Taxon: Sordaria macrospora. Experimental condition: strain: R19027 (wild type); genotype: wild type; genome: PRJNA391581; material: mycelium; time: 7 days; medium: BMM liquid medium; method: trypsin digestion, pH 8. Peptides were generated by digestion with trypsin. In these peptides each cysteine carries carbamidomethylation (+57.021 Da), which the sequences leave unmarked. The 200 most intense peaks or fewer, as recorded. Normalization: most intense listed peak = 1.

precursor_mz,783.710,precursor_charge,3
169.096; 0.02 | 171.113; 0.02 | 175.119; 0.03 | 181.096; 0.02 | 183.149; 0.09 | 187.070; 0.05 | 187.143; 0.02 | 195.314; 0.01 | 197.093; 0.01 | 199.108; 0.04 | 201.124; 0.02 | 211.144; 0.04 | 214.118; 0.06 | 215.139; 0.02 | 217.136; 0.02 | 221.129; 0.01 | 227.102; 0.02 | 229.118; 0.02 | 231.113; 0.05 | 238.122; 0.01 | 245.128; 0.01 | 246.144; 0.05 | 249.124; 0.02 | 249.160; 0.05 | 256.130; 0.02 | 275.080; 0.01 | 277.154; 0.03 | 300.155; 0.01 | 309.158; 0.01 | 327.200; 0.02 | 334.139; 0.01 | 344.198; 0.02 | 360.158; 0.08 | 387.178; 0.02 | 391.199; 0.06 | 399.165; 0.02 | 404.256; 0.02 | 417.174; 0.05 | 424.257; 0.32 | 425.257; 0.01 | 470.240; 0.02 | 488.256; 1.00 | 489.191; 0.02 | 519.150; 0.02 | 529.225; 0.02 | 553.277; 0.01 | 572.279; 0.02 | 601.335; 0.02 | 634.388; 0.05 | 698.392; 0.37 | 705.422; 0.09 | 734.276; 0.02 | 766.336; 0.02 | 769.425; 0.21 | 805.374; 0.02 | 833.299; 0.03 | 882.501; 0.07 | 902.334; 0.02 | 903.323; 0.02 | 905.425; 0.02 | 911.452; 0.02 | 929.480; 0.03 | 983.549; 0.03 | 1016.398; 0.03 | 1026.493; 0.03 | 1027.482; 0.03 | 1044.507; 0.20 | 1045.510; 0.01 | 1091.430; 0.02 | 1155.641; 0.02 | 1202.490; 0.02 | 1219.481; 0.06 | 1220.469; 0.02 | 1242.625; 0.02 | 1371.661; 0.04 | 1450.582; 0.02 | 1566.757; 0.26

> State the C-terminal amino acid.
K, lysine.

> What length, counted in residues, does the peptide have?
A total of 21 residues.

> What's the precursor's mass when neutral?
Evaluating 3 × (m/z − 1.00728) gives 2348.108 Da.

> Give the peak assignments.
169.096 is int AP, 171.113 is int LG, 183.149 is int PI-CO, 187.070 is int GE, 187.143 is int TL-CO, 197.093 is b2-NH3+, 201.124 is int SL, 211.144 is int PI, 214.118 is b2+, 215.139 is int TL, 221.129 is int FT-CO, 231.113 is int FT-H2O, 249.124 is int FT, 275.080 is int NC, 300.155 is int LGE, 327.200 is y3-CH4SO+, 334.139 is int GEF, 391.199 is y3+, 424.257 is y4-CH4SO+, 425.257 is y4-CH4SO+ isotope, 470.240 is y4-H2O+, 488.256 is y4+, 519.150 is int NCED, 601.335 is y5+, 634.388 is y6-CH4SO+, 698.392 is y6+, 705.422 is y7-CH4SO+, 769.425 is y7+, 833.299 is b7+, 882.501 is y8+, 902.334 is b8-H2O+, 903.323 is b8-NH3+, 983.549 is y9+, 1016.398 is b9-NH3+, 1219.481 is b11+, 1242.625 is y11-NH3+, 1450.582 is b13-NH3+

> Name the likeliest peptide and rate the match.
VNCEDNTSLGEFTLAPIPPM[Oxidation]K 99%

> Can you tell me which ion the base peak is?
The ion observed at m/z 488.256 is y4+. It represents the last 4 residues (PPMK), charge 1+.